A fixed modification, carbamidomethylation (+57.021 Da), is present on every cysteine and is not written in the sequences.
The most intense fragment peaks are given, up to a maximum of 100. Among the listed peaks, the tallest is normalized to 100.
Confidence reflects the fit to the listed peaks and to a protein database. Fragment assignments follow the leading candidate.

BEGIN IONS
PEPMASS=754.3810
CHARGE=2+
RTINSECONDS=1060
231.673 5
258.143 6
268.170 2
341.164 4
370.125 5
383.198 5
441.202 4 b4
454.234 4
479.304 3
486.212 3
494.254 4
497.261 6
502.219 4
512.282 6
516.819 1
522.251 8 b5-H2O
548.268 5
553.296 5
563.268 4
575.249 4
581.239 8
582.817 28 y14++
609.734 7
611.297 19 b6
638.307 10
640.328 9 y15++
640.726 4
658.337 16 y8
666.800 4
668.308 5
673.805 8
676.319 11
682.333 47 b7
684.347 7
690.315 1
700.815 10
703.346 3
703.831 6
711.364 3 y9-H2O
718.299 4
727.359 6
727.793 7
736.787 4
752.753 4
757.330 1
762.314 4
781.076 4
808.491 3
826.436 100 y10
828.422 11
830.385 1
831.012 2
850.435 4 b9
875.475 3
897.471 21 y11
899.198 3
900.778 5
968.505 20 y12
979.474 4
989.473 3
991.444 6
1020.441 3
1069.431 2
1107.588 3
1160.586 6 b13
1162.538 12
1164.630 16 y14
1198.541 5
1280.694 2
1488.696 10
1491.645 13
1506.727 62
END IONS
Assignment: VEDPVAAPAPAAASGGK, near certain
Modifications: none
Formula: C65H106N18O23
Backbone bonds with an ion: 8 of 16
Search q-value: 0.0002
From protein: UBX domain-containing protein (PDIGIT_LOCUS14649, A0A9W4XZ62)
Position in protein: 483-499
Neutral mass: 1506.747 Da
Order not shown by the fragments: V1-E2, P8-A9, P10-A13, S14-K17

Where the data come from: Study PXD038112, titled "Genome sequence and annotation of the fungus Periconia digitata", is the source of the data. Sample source (organism): Periconia digitata. Experimental condition: strain: Y3 (CNCM I-4278); material: mycelium. The digest was prepared with trypsin. Mass spectrometer: timsTOF Pro.